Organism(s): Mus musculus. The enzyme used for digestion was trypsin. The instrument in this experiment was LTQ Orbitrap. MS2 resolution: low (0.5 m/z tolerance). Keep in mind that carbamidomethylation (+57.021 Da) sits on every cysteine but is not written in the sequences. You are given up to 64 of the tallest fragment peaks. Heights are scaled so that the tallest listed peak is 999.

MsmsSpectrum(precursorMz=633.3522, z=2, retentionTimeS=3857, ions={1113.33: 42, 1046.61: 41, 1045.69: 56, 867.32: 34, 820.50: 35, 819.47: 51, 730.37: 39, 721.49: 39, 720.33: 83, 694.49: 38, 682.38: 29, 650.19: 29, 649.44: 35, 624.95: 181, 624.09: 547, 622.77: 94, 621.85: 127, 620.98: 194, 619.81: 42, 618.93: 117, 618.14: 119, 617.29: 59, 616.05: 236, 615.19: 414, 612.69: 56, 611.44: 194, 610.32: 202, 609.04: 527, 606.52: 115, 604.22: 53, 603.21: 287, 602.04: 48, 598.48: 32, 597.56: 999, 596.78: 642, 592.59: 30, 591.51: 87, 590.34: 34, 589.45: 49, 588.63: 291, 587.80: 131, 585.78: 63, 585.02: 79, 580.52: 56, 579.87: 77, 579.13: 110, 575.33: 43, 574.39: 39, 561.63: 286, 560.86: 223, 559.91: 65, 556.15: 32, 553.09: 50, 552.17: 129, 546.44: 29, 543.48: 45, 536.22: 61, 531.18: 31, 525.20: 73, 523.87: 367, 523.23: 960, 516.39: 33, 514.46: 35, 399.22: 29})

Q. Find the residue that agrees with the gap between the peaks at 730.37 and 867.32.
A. With a residue mass of 137.06, histidine (H) matches the gap of 136.95.

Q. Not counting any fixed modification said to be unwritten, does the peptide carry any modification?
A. Yes. Present: a heavy SILAC label on K11.

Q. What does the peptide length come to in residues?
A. Residue count: 11.

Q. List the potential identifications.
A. GYPEVALHFVK[+6.0201] (0.98)

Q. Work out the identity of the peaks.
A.
  399.22 y3
  523.23 y9²⁺
  536.22 y4
  546.44 b5
  624.09 prec-H2O²⁺
  649.44 y5
  720.33 y6
  721.49 y6 13C
  730.37 b7
  819.47 y7
  820.50 y7 13C
  867.32 b8
  1045.69 y9
  1046.61 y9 13C

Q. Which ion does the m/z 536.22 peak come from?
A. m/z 536.22 is y4: the last 4 residues (HFVK), charge 1+.

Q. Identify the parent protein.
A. Coatomer subunit alpha (Copa, Q8CIE6), residues 633 to 643.

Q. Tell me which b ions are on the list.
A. b5, b7 and b8.